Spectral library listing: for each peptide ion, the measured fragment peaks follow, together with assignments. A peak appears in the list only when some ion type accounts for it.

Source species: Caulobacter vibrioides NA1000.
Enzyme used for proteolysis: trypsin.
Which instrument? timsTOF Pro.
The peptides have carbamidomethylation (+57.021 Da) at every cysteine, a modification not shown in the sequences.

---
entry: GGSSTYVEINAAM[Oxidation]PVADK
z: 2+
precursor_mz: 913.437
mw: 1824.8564
mz: [316.131,333.178,529.297,535.209,553.226,634.288,652.297,676.332,747.371,763.321,781.347,818.410,868.455,876.410,894.420,932.449,1045.527,1156.564,1174.567,1297.574]
RelativeIntensity: [14,26,88,31,18,17,14,27,41,19,8,29,14,8,12,100,35,14,29,10]
assignment: ["int. AM[Oxidation]P","y3","y5","b6-H2O","b6","b7-H2O","b7","y6","y7","b8-H2O","b8","y8","y9-CH4SO","b9-H2O","b9","y9","y10","y11-H2O","y11","b13"]
Match probability: 99%

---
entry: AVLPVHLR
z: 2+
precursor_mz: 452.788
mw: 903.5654
mz: [334.188,350.218,367.740,425.260,480.314,524.324,621.382,717.441,734.469]
RelativeIntensity: [2,2,3,11,2,2,100,1,17]
assignment: ["int. PVH","int. VHL","y6 2+","y3","b5","y4","y5","y6-NH3","y6"]
Match probability: 99%